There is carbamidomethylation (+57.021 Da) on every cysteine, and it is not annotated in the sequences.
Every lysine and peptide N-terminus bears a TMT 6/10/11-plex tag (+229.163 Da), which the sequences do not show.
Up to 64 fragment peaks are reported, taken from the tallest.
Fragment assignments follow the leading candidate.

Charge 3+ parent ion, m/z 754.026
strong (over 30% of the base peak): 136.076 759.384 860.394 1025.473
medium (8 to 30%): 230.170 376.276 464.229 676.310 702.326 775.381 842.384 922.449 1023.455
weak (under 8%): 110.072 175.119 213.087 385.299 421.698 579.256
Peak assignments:
136.08  Y immonium
175.12  y(1)
213.09  PD internal
230.17  whole tag
464.23  y(4)
579.26  y(5)
676.31  y(6)
702.33  b(4)
775.38  y(7)
842.38  b(6)-H2O
860.39  b(6)
1023.46  b(7)
1025.47  y(9)
Possible sequences: {"DNQDGTYLVSYVPDMTGR": "99%"}
Bond coverage: 9 of 17
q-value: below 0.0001
Protein match: Filamin-A isoform X1 (flna, A0A8M3AYA1)
Organism: Danio rerio

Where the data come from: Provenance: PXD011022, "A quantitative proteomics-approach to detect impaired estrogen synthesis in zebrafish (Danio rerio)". Taxon: Danio rerio. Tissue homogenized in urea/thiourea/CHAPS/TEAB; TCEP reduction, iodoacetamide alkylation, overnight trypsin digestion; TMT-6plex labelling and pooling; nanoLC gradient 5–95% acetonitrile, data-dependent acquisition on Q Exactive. Conditions of this sample: material: testis; time: 21 days exposure. Proteins were proteolysed with trypsin. The mass spectrometer was Q Exactive.